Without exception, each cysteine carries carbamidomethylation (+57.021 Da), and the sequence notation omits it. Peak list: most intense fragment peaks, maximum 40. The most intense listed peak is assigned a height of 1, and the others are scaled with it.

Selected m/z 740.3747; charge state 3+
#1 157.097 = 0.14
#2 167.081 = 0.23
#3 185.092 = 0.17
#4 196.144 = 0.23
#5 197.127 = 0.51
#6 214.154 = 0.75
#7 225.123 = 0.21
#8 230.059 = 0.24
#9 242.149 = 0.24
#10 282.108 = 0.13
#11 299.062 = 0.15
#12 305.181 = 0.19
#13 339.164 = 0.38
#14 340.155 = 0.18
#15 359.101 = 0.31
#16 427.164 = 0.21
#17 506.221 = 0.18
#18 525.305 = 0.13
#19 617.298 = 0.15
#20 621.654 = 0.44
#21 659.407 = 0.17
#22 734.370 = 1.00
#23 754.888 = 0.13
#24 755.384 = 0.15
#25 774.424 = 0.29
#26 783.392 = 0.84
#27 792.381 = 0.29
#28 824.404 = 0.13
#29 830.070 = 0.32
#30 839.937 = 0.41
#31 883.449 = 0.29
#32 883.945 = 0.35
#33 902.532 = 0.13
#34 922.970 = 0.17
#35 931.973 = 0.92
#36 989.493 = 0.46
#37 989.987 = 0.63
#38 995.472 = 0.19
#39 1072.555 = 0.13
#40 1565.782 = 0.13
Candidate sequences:
1. QIDPSLGSQEDFKDLLQSAK, 99%
Chemical formula: C96H155N25O35
Precursor error: -4.3 ppm
Backbone bonds with an ion: 11 of 19
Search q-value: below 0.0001
Precursor neutral mass: 2218.102 Da
Order taken from the database: Q1-I2, S8-D11, L15-Q17, S18-K20
Identified fragments: 157.10 (internal PS-CO) | 167.08 (internal PS-H2O) | 185.09 (internal PS) | 214.15 (a2) | 225.12 (b2-NH3) | 242.15 (b2) | 305.18 (y3) | 339.16 (b3-H2O) | 340.16 (b3-NH3) | 506.22 (internal DFKD) | 525.31 (y9++) | 621.65 (y17+++) | 659.41 (y6) | 734.37 (precursor-H2O+++) | 754.89 (y13++) | 755.38 (y13++ 13C) | 774.42 (y7) | 783.39 (y14++) | 839.94 (y15++) | 883.45 (y16++) | 883.95 (y16++ 13C) | 902.53 (y8) | 922.97 (y17-H2O++) | 931.97 (y17++) | 989.49 (y18++) | 989.99 (y18++ 13C) | 1565.78 (y14)

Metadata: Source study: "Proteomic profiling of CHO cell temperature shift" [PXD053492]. The sample is from Cricetulus griseus. Experimental condition: strain: CHO-K1 (monoclonal antibody producing); material: cells; medium: SFM-II; treatment: temperature shift to 31 °C. Protein digestion was performed with trypsin. Recorded with HCD fragmentation (instrument: Orbitrap Eclipse).